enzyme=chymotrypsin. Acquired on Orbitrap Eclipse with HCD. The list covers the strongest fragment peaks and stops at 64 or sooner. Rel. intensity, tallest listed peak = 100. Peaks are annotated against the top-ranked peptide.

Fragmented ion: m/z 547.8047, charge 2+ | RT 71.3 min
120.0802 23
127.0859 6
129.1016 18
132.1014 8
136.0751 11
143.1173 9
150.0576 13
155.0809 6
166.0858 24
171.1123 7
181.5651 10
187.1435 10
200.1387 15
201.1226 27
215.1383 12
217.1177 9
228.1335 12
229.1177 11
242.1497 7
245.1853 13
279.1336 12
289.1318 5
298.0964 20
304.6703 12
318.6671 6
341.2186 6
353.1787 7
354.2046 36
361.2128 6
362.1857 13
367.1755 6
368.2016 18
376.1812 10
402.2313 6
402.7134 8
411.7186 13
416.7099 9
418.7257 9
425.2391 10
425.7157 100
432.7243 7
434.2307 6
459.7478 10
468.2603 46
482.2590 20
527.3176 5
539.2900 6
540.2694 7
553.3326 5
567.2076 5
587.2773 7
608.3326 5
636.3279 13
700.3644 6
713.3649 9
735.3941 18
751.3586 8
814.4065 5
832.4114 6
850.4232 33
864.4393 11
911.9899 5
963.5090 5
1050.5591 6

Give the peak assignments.
132.10: y1
245.19: y2
298.10: b2
318.67: b5++
368.20: b6++
416.71: b7-H2O++
425.24: internal PLVD
425.72: b7++
482.26: b8++
539.29: precursor-NH3++
608.33: a5
636.33: b5
735.39: b6
832.41: b7-H2O
850.42: b7
963.51: b8

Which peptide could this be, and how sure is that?
1. HC[+57.0215]KPLVDIL, near certain

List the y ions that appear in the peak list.
y1 and y2.